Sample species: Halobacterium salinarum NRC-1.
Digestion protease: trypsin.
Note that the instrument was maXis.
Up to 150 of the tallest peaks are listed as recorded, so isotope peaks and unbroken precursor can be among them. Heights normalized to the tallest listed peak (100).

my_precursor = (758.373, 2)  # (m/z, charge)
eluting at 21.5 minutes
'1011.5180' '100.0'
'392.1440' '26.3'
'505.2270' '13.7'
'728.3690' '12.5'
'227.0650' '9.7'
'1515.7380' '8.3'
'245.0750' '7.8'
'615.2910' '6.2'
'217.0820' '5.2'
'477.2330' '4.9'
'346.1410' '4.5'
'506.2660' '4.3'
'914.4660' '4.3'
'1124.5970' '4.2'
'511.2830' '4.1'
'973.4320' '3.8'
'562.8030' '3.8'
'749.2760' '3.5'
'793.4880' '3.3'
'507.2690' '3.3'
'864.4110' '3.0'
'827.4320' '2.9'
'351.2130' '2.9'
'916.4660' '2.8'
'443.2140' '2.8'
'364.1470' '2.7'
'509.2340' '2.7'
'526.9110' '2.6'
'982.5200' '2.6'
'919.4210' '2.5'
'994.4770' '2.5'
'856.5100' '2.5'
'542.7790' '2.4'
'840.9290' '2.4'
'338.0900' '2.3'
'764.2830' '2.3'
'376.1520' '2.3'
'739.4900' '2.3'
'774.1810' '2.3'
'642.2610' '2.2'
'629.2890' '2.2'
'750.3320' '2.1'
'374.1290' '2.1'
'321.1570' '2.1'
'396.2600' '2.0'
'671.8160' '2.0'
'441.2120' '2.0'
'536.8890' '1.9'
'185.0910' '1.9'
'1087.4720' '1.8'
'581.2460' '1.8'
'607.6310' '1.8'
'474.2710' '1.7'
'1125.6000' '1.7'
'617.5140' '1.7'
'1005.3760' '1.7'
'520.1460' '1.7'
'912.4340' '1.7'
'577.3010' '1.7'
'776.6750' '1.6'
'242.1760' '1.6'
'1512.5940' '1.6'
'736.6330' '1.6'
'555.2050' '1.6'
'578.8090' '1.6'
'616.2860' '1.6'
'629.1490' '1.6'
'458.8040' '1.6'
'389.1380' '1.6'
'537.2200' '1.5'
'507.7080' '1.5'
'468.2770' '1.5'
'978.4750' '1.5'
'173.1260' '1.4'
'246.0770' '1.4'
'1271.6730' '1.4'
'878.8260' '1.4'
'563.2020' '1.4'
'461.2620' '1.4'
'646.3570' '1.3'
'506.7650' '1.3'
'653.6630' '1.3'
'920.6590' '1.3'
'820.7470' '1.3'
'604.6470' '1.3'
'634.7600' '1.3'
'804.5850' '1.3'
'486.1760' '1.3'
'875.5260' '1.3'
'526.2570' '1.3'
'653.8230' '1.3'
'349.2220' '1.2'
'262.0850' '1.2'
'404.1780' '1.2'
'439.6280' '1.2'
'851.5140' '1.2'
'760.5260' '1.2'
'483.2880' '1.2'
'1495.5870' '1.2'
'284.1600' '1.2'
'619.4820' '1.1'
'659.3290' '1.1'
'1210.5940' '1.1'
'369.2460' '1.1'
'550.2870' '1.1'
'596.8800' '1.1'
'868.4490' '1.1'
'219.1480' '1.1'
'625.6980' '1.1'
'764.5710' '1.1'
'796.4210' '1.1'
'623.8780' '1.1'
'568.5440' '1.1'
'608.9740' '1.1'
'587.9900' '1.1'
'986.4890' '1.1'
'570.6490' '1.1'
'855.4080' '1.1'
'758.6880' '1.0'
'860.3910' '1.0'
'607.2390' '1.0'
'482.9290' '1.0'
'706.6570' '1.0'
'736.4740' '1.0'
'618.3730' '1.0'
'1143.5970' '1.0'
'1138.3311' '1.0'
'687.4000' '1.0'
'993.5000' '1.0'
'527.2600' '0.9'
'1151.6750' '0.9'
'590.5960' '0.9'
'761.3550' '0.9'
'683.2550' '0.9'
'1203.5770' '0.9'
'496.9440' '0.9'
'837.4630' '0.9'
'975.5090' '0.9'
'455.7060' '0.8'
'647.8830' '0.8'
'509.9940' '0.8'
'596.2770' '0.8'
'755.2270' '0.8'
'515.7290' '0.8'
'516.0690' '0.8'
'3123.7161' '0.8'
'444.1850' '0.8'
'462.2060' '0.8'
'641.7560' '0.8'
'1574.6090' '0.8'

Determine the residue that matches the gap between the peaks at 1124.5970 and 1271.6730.
With a residue mass of 147.0684, phenylalanine (F) matches the gap of 147.0760.

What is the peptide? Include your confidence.
  EDFLPSVLNYYR, confident, 99%

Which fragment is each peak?
int PS at 185.09 | a2 at 217.08 | b2-H2O at 227.07 | b2 at 245.08 | b2 M+1 at 246.08 | int PSV at 284.16 | y2-NH3 at 321.16 | a3 at 364.15 | b3-H2O at 374.13 | b3 at 392.14 | a4 at 477.23 | b4 at 505.23 | y8²⁺ at 506.27 | y8²⁺ M+1 at 506.77 | int PSVLN at 511.28 | y9²⁺ at 562.80 | y4 at 615.29 | y5 at 728.37 | y6 at 827.43 | y7 at 914.47 | y8-H2O at 993.50 | y8-NH3 at 994.48 | y8 at 1011.52 | y9 at 1124.60 | y9 M+1 at 1125.60 | y10 at 1271.67 | prec at 1515.74

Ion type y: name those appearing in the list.
y4, y5, y6, y7, y8, y9 and y10.